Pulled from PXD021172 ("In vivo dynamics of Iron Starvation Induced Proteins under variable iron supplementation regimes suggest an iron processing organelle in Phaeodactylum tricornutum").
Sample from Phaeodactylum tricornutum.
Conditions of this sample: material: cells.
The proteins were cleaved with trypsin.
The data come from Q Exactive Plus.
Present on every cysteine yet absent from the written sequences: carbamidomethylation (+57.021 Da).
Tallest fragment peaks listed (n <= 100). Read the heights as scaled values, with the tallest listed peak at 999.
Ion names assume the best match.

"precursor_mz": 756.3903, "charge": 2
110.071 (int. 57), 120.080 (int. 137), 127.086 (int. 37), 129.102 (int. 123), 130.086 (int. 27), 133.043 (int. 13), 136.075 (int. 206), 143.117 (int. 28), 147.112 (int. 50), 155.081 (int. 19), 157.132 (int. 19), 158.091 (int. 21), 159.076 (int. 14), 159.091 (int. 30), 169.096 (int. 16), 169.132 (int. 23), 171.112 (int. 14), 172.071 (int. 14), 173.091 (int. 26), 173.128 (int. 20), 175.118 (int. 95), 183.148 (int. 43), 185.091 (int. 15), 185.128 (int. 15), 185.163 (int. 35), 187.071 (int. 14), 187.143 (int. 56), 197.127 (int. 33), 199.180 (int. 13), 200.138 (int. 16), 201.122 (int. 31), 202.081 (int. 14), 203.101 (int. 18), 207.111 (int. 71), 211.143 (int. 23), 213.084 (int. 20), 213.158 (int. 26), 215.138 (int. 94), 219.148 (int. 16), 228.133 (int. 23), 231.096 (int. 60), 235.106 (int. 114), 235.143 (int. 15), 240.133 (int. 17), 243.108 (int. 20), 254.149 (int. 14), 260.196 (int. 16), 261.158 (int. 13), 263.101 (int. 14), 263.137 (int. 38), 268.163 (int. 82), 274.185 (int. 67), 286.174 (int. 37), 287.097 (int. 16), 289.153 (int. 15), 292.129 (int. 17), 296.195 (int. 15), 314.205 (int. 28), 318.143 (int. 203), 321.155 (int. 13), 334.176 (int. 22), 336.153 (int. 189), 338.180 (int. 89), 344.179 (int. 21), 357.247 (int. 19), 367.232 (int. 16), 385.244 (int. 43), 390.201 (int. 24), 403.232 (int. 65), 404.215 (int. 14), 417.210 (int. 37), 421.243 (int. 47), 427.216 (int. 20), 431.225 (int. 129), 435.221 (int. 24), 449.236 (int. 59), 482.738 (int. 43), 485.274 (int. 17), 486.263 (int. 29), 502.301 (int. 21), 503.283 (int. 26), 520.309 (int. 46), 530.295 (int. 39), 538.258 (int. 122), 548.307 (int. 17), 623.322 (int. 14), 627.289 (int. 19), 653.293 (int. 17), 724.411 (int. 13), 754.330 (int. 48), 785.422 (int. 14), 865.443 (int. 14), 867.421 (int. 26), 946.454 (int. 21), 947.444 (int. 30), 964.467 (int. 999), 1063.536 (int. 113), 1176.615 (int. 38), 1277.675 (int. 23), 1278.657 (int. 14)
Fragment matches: [(175.118, "y1"), (338.180, "y2"), (538.258, "y4"), (754.330, "y6"), (867.421, "y7"), (964.467, "y8"), (482.738, "y8^2"), (1063.536, "y9"), (1176.615, "y10"), (1277.675, "y11"), (235.106, "b2"), (336.153, "b3"), (449.236, "b4"), (548.307, "b5"), (158.091, "y1-17"), (321.155, "y2-17"), (946.454, "y8-18"), (947.444, "y8-17"), (318.143, "b3-18"), (431.225, "b4-18"), (530.295, "b5-18"), (207.111, "a2"), (421.243, "a4"), (520.309, "a5"), (155.081, "int(AT-18)"), (159.076, "int(DA-28)"), (169.132, "int(VP-28)"), (173.091, "int(AT)"), (183.148, "int(PI-28)"), (185.163, "int(LV-28)"), (187.071, "int(DA)"), (187.143, "int(TL-28)"), (197.127, "int(VP)"), (211.143, "int(PI)"), (213.158, "int(LV)"), (215.138, "int(TL)"), (268.163, "int(ATL-18)"), (286.174, "int(ATL)"), (296.195, "int(TLV-18)"), (314.205, "int(TLV)"), (385.244, "int(ATLV)"), (427.216, "int(PITD)"), (136.075, "immonium Y")]
Best match: YATLVPITDAEYR, 99%
Molecular formula: C69H106N16O22; Backbone bonds with an ion: 9 of 12; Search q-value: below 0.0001; Organism: Phaeodactylum tricornutum